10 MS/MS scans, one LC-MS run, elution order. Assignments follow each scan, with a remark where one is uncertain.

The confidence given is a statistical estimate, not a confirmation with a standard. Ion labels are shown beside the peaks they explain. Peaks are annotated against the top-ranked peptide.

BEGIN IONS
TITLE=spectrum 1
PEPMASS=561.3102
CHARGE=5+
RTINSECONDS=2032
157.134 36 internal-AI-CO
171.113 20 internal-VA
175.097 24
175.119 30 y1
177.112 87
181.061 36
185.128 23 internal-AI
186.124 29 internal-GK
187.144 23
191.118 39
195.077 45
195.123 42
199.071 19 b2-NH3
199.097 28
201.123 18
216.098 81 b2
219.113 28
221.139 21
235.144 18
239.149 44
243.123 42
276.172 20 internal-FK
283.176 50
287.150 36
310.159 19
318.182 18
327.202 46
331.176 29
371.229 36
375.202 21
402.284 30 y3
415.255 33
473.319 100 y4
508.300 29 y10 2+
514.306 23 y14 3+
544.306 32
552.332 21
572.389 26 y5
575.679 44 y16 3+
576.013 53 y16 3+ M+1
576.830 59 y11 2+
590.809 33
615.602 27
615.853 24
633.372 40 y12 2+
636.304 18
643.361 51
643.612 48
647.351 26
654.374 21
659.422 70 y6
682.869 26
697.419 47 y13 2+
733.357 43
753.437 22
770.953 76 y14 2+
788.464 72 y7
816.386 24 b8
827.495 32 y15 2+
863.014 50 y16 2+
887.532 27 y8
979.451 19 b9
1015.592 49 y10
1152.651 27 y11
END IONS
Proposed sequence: SQQSAGKEYVAIFKLHGAVESVAKVR
Probability: 99%
Modifications: none | Matched intensity: 50% | Cleavages seen: 17 of 25 | Residues whose order the peaks leave open: S1-Q2, Q3-E8, G17-A18, K24-V25

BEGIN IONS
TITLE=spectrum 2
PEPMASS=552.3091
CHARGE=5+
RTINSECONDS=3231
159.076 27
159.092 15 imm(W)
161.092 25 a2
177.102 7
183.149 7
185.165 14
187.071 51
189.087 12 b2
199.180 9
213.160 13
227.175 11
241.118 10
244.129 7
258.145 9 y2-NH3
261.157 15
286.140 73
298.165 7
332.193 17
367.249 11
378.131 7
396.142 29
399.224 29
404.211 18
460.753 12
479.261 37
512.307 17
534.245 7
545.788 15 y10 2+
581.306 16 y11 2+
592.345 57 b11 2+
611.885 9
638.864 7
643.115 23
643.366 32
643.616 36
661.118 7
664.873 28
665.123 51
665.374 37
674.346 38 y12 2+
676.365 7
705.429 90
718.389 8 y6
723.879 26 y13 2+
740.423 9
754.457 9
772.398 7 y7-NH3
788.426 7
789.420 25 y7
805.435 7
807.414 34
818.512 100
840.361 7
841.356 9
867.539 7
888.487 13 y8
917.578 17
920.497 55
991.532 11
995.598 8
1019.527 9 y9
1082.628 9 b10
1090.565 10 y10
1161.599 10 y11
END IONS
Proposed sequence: TSGNLRLLLNTKVWAAMVAERASQK
Probability: 90%
Modifications: none | Matched intensity: 23% | Cleavages seen: 11 of 24 | Residues whose order the peaks leave open: T1-S2, G3-N10, E20-K25
Probably co-isolated: DAVLLIFANK [z=2] - b2 187.07, y2 261.16, b3 286.14, y3 332.19, b4 399.22, y4 479.26, b5 512.31, y6 705.43, y7 818.51, y8 917.58

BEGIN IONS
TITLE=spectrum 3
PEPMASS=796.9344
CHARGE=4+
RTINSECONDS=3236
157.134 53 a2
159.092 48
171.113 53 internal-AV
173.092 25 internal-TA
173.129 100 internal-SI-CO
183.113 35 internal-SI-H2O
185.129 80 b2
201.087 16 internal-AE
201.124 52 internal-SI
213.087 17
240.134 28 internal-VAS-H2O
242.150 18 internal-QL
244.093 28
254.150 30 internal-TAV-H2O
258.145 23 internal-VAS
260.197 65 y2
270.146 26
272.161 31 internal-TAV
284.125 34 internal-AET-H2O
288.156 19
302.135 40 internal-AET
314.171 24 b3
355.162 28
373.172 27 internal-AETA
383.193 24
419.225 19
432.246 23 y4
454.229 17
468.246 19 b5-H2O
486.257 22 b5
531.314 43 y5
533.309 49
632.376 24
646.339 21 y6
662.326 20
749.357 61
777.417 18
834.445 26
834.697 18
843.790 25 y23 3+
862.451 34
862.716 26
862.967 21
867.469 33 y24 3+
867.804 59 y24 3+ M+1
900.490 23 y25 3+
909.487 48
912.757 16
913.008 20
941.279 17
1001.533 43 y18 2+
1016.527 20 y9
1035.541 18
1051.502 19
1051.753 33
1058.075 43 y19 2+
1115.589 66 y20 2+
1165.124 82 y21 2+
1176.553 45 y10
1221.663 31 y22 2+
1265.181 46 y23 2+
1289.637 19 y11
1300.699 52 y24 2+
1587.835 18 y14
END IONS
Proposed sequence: IAETAVASIVDLNATKGKLIC[Carbamidomethyl]EQLDVGDLK
Probability: 99%
Modifications: carbamidomethylation on C21 | Matched intensity: 68% | Cleavages seen: 18 of 29 | Residues whose order the peaks leave open: I1-A2, T4-A5, N13-K16, G17-L19, E22-L24, G27-D28, L29-K30

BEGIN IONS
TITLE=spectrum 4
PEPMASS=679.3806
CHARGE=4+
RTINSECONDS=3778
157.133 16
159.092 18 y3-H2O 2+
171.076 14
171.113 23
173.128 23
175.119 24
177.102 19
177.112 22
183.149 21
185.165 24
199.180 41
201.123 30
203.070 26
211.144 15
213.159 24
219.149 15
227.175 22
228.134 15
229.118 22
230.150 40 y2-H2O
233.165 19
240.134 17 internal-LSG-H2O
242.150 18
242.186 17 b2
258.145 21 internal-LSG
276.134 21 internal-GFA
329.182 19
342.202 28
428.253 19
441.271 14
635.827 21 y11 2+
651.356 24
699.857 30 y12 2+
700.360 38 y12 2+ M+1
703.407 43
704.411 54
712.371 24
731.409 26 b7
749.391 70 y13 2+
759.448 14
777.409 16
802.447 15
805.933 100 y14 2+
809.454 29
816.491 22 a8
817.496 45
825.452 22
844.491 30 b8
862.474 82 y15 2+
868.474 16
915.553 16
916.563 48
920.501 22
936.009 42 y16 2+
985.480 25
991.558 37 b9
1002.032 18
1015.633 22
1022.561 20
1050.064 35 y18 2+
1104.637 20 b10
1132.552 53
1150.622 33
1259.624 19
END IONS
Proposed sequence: IKGFAVDLFLLVQQQREHLSGSTK
Probability: 90%
Modifications: none | Matched intensity: 39% | Cleavages seen: 9 of 23 | Residues whose order the peaks leave open: I1-K2, G3-V6, Q14-K24

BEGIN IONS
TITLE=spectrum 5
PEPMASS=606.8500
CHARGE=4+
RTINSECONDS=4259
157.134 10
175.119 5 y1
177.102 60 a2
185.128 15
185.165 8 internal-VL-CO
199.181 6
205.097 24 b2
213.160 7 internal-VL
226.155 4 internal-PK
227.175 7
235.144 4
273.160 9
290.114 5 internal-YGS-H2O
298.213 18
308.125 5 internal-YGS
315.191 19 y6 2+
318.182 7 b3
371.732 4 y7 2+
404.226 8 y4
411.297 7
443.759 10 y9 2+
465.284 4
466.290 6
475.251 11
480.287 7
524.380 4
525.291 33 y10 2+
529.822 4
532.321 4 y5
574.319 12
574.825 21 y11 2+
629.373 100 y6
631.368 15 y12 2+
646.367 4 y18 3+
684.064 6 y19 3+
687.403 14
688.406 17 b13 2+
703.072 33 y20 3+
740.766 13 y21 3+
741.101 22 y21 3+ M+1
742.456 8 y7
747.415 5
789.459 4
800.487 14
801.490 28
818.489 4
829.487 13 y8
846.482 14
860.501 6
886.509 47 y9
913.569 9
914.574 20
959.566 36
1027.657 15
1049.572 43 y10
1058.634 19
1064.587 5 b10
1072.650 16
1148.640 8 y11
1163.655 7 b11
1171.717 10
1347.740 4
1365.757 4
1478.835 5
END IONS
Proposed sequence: GFLGLYRGLSVLVYGSIPKSAAR
Probability: 99%
Modifications: none | Matched intensity: 62% | Cleavages seen: 15 of 22 | Residues whose order the peaks leave open: G1-F2, Y6-S10, S20-A22
Probably co-isolated: ALLLLLVGGVDK [z=2] - b2 185.13, b3 298.21, b4 411.30, y5 475.25, b5 524.38, y6 574.32, y7 687.40, y8 800.49, y9 913.57

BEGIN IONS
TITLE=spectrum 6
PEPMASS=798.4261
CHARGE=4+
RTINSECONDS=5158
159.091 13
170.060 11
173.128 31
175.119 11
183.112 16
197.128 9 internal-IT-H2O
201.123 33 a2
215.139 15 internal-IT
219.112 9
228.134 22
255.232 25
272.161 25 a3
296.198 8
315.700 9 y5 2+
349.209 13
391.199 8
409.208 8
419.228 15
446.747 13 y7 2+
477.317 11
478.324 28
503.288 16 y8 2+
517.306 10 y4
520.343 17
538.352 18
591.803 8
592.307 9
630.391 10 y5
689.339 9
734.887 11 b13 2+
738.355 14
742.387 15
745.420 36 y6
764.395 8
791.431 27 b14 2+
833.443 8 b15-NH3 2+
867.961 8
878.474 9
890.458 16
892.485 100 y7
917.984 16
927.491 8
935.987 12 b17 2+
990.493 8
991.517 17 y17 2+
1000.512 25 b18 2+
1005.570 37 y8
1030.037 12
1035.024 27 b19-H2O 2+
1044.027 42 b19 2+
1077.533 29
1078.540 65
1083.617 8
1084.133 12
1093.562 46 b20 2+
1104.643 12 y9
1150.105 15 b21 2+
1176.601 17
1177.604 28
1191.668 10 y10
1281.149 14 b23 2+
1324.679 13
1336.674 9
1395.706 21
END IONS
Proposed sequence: DLALDRLRQAGC[Carbamidomethyl]VITTSESVIFDLVRDK
Probability: 90%
Modifications: carbamidomethylation on C12 | Matched intensity: 49% | Cleavages seen: 11 of 27 | Residues whose order the peaks leave open: D1-G11, C12-V13, T15-S17, V25-K28
Probably co-isolated: TVAFVSTFATFFTR [z=2] - y1 175.12, b4 419.23, y6 742.39, y9 1077.53, y10 1176.60

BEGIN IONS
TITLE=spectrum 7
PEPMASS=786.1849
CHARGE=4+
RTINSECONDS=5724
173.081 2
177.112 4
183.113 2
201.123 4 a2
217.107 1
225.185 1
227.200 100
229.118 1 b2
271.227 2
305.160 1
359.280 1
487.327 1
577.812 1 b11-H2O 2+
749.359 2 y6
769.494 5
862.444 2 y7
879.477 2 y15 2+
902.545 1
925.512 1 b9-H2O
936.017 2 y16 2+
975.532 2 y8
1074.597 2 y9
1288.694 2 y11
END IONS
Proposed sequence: EVTSGSRLLQTVILDLQDVVLIC[Carbamidomethyl]QGEKK
Probability: 90%
Modifications: carbamidomethylation on C23 | Matched intensity: 13% | Cleavages seen: 8 of 27 | Residues whose order the peaks leave open: E1-V2, T3-V12, L14-Q17, D18-V19, C23-K28

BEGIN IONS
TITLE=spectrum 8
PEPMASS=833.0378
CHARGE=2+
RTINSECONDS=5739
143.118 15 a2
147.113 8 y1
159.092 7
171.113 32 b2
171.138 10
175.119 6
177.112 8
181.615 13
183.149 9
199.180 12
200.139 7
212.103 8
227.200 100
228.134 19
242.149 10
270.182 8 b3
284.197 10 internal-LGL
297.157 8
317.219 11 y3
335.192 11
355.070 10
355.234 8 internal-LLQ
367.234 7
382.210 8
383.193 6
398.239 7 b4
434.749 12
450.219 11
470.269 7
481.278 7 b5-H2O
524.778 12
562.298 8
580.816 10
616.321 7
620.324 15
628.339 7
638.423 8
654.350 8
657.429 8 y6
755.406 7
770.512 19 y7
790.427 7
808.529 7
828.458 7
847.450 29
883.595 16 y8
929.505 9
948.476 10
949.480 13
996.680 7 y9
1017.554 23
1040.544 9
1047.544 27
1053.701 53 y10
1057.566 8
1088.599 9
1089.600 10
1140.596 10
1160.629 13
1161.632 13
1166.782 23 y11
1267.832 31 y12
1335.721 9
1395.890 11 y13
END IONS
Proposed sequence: VAVQTLGLLLQLVAVK
Probability: 99%
Modifications: none | Matched intensity: 32% | Cleavages seen: 11 of 15 | Residues whose order the peaks leave open: V1-A2, Q11-V13, A14-V15

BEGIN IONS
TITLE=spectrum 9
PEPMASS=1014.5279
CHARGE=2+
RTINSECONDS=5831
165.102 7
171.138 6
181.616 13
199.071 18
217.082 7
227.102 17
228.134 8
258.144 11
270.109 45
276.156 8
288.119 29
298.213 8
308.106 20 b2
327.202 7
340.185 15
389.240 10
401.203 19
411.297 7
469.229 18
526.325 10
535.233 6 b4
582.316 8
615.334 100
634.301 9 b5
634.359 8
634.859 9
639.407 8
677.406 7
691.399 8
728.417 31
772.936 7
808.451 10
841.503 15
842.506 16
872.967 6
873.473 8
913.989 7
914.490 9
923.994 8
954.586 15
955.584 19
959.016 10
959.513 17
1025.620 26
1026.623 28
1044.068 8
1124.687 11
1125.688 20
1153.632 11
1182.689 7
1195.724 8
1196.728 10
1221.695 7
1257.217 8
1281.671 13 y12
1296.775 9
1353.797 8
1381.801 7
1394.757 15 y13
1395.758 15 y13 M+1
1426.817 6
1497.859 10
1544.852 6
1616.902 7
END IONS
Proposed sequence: FC[Carbamidomethyl]LNVIQTTLSMLTASTK
Probability: 90%
Modifications: carbamidomethylation on C2 | Matched intensity: 9% | Cleavages seen: 4 of 17 | Residues whose order the peaks leave open: F1-C2, L3-N4, Q7-K18
Probably co-isolated: DTALKAGQRIVNLYAETAVALLLPELEK [z=3] - b2 217.08, y2 276.16, b3 288.12, y3 389.24, b4 401.20, y5 615.33, y6 728.42, y7 841.50, y8 954.59, y9 1025.62, y10 1124.69, y11 1195.72, y12 1296.78

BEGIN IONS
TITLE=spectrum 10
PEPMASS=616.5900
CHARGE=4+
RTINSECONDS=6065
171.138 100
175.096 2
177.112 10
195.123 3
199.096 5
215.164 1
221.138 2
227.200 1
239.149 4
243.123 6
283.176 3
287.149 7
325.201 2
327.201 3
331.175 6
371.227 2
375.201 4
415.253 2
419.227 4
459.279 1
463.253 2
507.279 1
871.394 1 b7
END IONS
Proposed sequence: YYKDPGFIQALMTVVVKYVTK
Probability: 60%

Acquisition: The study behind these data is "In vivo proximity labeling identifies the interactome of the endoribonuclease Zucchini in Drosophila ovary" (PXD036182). Origin (species): Drosophila melanogaster. TurboID proximity labeling in Drosophila ovaries was used to map the proximal proteome of the piRNA biogenesis endoribonuclease Zucchini (Zuc). Biotinylated peptides from ovaries expressing Zuc-TurboID were compared with a control TurboID construct, here a nuclear export signal (NES) TurboID. The enzyme used for digestion was trypsin. Run on Orbitrap Eclipse, fragmented with HCD.